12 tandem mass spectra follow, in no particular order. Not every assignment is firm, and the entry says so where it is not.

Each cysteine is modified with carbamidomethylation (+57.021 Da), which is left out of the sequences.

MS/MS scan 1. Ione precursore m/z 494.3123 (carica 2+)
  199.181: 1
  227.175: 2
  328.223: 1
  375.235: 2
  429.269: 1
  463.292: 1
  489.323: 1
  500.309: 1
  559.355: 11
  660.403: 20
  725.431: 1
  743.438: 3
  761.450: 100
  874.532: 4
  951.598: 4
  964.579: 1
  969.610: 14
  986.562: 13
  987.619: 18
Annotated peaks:
- 375.235: y2
- 559.355: y4
- 660.403: y5
- 761.450: y6
- 874.532: y7
- 227.175: b2
- 328.223: b3
- 429.269: b4
- 500.309: b5
- 743.438: y6-H2O
- 199.181: a2
- 987.619: p
Suggested sequence: LITTALK[+72.0211]R
Confidence: 75%
Lower-ranked matches: another sequence or form - 25%

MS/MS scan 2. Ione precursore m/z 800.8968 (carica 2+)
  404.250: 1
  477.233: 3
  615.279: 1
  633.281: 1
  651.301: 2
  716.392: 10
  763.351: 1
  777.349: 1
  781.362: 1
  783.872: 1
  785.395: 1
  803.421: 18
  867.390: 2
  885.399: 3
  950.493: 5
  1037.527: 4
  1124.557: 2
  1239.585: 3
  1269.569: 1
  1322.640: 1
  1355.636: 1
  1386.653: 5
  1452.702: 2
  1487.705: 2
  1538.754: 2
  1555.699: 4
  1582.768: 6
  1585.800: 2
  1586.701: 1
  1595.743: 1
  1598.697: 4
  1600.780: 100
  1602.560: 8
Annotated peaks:
- 404.250: y3
- 716.392: y6
- 803.421: y7
- 950.493: y8
- 1037.527: y9
- 1124.557: y10
- 1239.585: y11
- 1386.653: y12
- 1487.705: y13
- 477.233: b4
- 651.301: b6
- 885.399: b8
- 633.281: b6-H2O
- 867.390: b8-H2O
- 1600.780: p
Suggested sequence: LTFDSSFSPNTGK[+72.0211]K
Confidence: 90%
Lower-ranked matches: none found
Organism: Mus musculus
Stretches of unproven order: P9-T11, G12-K14

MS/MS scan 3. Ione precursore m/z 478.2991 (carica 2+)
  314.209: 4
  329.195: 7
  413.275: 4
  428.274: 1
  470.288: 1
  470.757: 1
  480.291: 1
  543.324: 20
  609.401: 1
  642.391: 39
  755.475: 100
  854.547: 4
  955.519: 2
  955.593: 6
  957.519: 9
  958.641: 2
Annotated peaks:
- 329.195: y3
- 543.324: y4
- 642.391: y5
- 755.475: y6
- 854.547: y7
- 314.209: b3
- 413.275: b4
- 609.401: b5-H2O
- 955.593: p
Suggested sequence: TVIVK[+86.0368]GPR
Confidence: 90%
Lower-ranked matches: none found
Stretches of unproven order: G6-R8

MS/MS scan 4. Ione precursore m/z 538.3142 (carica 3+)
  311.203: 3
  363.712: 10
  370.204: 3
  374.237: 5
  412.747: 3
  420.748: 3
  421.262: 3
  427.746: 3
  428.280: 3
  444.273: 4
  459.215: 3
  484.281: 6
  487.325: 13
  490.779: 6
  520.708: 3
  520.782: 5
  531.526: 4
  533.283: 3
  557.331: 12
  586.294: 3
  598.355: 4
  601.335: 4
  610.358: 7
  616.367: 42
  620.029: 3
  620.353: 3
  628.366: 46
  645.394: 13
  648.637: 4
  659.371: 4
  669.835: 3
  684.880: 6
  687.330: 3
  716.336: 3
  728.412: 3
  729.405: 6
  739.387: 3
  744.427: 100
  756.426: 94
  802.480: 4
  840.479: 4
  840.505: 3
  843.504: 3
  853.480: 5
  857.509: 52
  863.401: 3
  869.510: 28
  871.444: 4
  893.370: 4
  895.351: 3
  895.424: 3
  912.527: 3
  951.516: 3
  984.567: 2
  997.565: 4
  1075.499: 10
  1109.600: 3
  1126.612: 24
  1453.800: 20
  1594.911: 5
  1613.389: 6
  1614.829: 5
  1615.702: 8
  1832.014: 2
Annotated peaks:
- 374.237: y3
- 487.325: y4
- 616.367: y5
- 744.427: y6
- 857.509: y7
- 557.331: b4
- 628.366: b5
- 756.426: b6
- 869.510: b7
- 997.565: b8
- 1126.612: b9
- 620.353: b10 2+
- 598.355: y5-H2O
- 363.712: y6-H2O 2+
- 840.479: y7-NH3
- 420.748: y7-NH3 2+
- 484.281: y8-H2O 2+
- 610.358: b5-H2O
- 370.204: b6-NH3 2+
- 490.779: b8-NH3 2+
Suggested sequence: KK[+72.0211]VEAQLQELQVK
Confidence: 55%
Lower-ranked matches: K[+72.0211]KVEAQLQELQVK - 20%; another sequence or form - 25%

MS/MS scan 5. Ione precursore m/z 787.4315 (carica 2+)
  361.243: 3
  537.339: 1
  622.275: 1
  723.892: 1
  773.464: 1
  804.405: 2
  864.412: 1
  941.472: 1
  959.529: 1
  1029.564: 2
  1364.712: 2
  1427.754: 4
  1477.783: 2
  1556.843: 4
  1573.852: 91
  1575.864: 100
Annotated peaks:
- 361.243: y2
- 622.275: b5
- 864.412: b7
- 1427.754: b11
- 1573.852: p
Suggested sequence: KTNYDIEHVIK[+86.0368]K
Confidence: 30%
Lower-ranked matches: KTNYDIEHVIKK[+86.0368] - 10%; another sequence or form - 60%

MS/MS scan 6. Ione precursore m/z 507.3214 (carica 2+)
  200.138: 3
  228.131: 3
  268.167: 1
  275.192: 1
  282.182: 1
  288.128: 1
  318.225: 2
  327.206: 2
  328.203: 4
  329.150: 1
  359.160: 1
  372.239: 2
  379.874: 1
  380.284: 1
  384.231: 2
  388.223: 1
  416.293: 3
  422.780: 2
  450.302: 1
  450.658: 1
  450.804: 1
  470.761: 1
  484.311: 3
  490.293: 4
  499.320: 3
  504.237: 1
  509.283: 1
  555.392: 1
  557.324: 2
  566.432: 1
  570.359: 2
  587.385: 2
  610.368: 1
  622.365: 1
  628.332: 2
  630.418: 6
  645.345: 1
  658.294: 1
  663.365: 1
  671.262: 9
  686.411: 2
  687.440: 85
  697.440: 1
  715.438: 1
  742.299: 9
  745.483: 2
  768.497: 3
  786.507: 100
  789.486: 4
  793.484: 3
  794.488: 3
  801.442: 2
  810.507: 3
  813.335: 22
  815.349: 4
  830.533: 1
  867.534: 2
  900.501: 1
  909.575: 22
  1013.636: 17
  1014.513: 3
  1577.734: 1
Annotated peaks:
- 416.293: y4
- 630.418: y5
- 687.440: y6
- 786.507: y7
- 450.302: y8 2+
- 228.131: b2
- 327.206: b3
- 384.231: b4
- 810.507: b7
- 867.534: b8
- 793.484: b7-NH3
- 200.138: a2
- 1013.636: p
- 484.311: internal LVGK[+86.0368]
- 794.488: b7-NH3 M+1
Suggested sequence: NLVGK[+86.0368]VIGK
Confidence: 90%
Lower-ranked matches: none found
Stretches of unproven order: V6-I7

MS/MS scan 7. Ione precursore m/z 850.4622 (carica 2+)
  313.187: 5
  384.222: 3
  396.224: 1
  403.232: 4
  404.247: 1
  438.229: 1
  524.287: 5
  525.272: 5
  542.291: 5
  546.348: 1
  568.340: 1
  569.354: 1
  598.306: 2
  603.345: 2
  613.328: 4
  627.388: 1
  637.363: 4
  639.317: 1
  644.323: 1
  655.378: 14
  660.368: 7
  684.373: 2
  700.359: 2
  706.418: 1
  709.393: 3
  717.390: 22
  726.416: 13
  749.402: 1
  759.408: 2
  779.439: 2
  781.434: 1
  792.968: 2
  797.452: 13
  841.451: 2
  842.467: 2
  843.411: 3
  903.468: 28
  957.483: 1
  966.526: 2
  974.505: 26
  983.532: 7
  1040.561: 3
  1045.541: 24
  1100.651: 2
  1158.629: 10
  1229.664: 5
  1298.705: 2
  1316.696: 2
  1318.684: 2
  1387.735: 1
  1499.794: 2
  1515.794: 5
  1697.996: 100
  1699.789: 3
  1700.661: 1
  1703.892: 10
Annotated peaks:
- 403.232: y4
- 603.345: y5
- 660.368: y6
- 717.390: y7
- 903.468: y8
- 974.505: y9
- 1045.541: y10
- 1158.629: y11
- 1229.664: y12
- 1316.696: y13
- 1387.735: y14
- 1515.794: y15
- 313.187: b3
- 384.222: b4
- 542.291: b6
- 655.378: b7
- 726.416: b8
- 797.452: b9
- 983.532: b10
- 1040.561: b11
- 700.359: y7-NH3
- 957.483: y9-NH3
- 749.402: y15-H2O 2+
- 524.287: b6-H2O
- 525.272: b6-NH3
- 637.363: b7-H2O
- 709.393: b8-NH3
- 779.439: b9-H2O
- 841.451: p-H2O 2+
Suggested sequence: ALQASALAAWGGK[+72.0211]AANK
Confidence: 90%
Lower-ranked matches: none found
Organism: Mus musculus
Stretches of unproven order: A1-L2, A14-K17

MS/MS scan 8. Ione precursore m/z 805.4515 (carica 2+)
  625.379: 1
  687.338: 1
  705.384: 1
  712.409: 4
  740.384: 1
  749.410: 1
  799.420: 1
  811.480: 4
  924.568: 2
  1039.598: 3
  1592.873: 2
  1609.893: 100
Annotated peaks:
- 625.379: y4
- 712.409: y5
- 811.480: y6
- 924.568: y7
- 1039.598: y8
- 705.384: y11 2+
- 799.420: b7
- 740.384: y12-NH3 2+
- 1609.893: p
Suggested sequence: LSQELDLVSHK[+86.0368]VR
Confidence: 40%
Lower-ranked matches: another sequence or form - 60%

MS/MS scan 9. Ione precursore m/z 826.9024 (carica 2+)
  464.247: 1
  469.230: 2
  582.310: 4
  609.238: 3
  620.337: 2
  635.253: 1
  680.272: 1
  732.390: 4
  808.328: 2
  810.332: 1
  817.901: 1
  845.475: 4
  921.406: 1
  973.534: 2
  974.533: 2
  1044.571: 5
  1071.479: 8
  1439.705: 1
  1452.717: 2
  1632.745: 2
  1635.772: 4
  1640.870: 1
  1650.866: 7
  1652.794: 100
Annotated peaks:
- 732.390: y5
- 845.475: y6
- 973.534: y7
- 1044.571: y8
- 1452.717: y11
- 609.238: b5
- 680.272: b6
- 808.328: b7
- 817.901: p-H2O 2+
- 1652.794: p
Suggested sequence: AENMYAQIK[+86.0368]DEVR
Confidence: 40%
Lower-ranked matches: another sequence or form - 60%

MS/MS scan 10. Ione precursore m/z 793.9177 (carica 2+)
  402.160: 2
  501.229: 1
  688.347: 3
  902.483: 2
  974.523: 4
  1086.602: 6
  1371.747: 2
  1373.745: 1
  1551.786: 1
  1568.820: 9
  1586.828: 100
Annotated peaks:
- 688.347: y5
- 902.483: y6
- 1086.602: y8
- 402.160: b4
- 501.229: b5
- 1586.828: p
Suggested sequence: ESGQVLAK[+86.0368]QHTFR
Confidence: 40%
Lower-ranked matches: another sequence or form - 60%

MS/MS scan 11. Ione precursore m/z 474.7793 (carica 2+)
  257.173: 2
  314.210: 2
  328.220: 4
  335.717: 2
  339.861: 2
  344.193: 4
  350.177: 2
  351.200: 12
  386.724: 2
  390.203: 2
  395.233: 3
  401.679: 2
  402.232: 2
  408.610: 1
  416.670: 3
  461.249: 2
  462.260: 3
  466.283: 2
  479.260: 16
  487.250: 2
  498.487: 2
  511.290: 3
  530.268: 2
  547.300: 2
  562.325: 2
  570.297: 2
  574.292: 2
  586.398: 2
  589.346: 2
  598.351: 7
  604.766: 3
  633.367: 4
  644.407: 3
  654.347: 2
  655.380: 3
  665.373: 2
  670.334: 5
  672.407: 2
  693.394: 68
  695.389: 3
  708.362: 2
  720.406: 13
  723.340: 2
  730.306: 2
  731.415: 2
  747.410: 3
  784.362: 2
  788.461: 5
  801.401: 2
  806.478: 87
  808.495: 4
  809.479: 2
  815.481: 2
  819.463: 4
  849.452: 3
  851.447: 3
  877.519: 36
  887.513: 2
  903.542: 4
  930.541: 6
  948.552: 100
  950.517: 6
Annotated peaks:
- 351.200: y3
- 479.260: y4
- 693.394: y5
- 806.478: y6
- 877.519: y7
- 598.351: b5
- 655.380: b6
- 461.249: y4-H2O
- 395.233: y6-NH3 2+
- 948.552: p
Suggested sequence: AAIK[+86.0368]QGFK
Confidence: 90%
Lower-ranked matches: none found
Organism: Mus musculus
Stretches of unproven order: F7-K8

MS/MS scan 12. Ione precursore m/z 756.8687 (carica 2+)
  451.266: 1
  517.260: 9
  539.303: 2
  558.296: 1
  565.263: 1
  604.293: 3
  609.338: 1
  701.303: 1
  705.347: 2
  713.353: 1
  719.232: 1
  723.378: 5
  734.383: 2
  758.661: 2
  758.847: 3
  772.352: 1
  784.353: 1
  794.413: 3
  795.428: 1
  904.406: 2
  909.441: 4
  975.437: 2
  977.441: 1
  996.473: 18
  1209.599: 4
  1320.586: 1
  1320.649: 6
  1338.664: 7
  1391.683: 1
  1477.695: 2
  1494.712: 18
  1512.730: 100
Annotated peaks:
- 451.266: y3
- 609.338: y5
- 723.378: y6
- 794.413: y7
- 909.441: y8
- 996.473: y9
- 1338.664: y11
- 713.353: y12 2+
- 517.260: b4
- 604.293: b5
- 904.406: b8
- 975.437: b9
- 1320.649: y11-H2O
- 701.303: b6-H2O
- 772.352: b7-H2O
- 1512.730: p
Suggested sequence: SSQK[+86.0368]SDANASYLR
Confidence: 90%
Lower-ranked matches: none found
Organism: Mus musculus
Stretches of unproven order: Q3-K4, Y11-R13

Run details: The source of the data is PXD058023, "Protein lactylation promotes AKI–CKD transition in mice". The sample was taken from Mus musculus. Proteins were subjected to digestion with trypsin. Acquisition instrument: timsTOF Pro. Fragments with a clear isotope pattern were recalculated as singly charged ions.